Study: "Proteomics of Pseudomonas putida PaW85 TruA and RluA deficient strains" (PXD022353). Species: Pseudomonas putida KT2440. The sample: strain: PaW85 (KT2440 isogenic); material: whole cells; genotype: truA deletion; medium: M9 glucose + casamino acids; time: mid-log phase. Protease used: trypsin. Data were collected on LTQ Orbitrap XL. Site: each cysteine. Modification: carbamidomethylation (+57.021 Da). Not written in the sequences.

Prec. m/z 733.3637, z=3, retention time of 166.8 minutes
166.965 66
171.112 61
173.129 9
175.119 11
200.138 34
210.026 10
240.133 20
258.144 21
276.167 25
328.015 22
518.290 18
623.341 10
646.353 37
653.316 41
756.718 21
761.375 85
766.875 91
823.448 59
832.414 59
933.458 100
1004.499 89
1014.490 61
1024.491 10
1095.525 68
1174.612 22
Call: AVSIGDSHAWAVATADQLETR
Estimated confidence: 50%
Alternative assignments: AVSLGDSHAWAVATADQLETR (50%)
The I/L forms fit the peaks equally well.
Peak annotations under the best match:
* 175.12 = y_1
* 276.17 = y_2
* 518.29 = y_4
* 646.35 = y_5
* 761.38 = y_6
* 832.41 = y_7
* 933.46 = y_8
* 1004.50 = y_9
* 1174.61 = y_11
* 1014.49 = y_19(2+)
* 171.11 = b_2
* 258.14 = b_3
* 1024.49 = b_10
* 1095.53 = b_11
* 240.13 = b_3-H2O